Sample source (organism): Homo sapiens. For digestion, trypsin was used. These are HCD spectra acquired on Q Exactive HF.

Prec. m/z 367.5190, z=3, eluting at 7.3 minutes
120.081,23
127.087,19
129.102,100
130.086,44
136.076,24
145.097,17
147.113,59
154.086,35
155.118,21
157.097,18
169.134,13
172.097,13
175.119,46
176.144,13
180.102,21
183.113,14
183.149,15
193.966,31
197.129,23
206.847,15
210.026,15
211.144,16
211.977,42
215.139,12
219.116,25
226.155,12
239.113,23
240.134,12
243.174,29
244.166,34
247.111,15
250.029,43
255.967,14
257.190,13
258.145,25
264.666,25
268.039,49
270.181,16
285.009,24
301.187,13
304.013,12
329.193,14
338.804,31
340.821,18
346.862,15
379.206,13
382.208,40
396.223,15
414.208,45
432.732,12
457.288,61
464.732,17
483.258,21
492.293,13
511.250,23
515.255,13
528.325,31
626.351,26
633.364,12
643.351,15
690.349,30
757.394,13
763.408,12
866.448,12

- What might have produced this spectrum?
  ATTHEIM[Oxidation]GPK (almost certain)

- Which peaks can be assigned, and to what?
  147.113 (y_1), 244.166 (y_2), 301.187 (y_3), 690.349 (y_6), 414.208 (y_7 2+), 464.732 (y_8 2+), 515.255 (y_9 2+), 129.102 (y_1-H2O), 130.086 (y_1-NH3), 226.155 (y_2-H2O), 626.351 (y_6-CH4SO), 763.408 (y_7-CH4SO), 382.208 (y_7-CH4SO 2+), 432.732 (y_8-CH4SO 2+), 483.258 (y_9-CH4SO 2+), 145.097 (a_2)